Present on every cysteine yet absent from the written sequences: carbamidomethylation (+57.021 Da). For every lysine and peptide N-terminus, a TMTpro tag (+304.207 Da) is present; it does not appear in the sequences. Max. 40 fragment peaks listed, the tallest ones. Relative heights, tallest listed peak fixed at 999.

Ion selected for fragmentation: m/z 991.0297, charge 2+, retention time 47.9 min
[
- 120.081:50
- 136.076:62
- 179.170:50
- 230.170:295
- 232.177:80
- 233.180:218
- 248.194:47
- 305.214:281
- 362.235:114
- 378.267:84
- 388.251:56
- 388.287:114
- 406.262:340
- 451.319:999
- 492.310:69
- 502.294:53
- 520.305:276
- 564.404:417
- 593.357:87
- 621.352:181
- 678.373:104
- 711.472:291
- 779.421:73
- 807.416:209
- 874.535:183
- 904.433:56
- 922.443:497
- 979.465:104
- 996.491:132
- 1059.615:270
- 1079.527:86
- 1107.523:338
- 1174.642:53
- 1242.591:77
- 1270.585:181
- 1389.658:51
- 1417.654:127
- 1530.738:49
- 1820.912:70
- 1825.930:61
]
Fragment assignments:
- 120.081: imm F
- 136.076: imm Y
- 305.214: cleaved tag
- 378.267: a1
- 406.262: b1
- 451.319: y1
- 492.310: a2
- 502.294: b2-H2O
- 520.305: b2
- 564.404: y2
- 593.357: a3
- 621.352: b3
- 678.373: b4
- 711.472: y3
- 779.421: a5
- 807.416: b5
- 874.535: y4
- 904.433: b6-H2O
- 922.443: b6
- 979.465: b7
- 1059.615: y6
- 1079.527: a8
- 1107.523: b8
- 1174.642: y7
- 1242.591: a9
- 1270.585: b9
- 1389.658: a10
- 1417.654: b10
- 1530.738: b11
Peptide matches:
1. TNTGEDGQYFLK (confidence 99%)
Modifications: only the fixed ones; Error: -0.1 ppm; Matched intensity: 82%; Cleavages seen: 11 of 11; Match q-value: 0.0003; From protein: RNA-binding protein Nova-1 (Nova1, Q80WA4); Taxon: Rattus norvegicus; Measured neutral mass: 1980.045 Da

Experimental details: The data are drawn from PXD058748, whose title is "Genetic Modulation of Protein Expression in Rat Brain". The sample originates from Rattus norvegicus. The proteins were cleaved with trypsin. Acquisition: HCD on Orbitrap Fusion.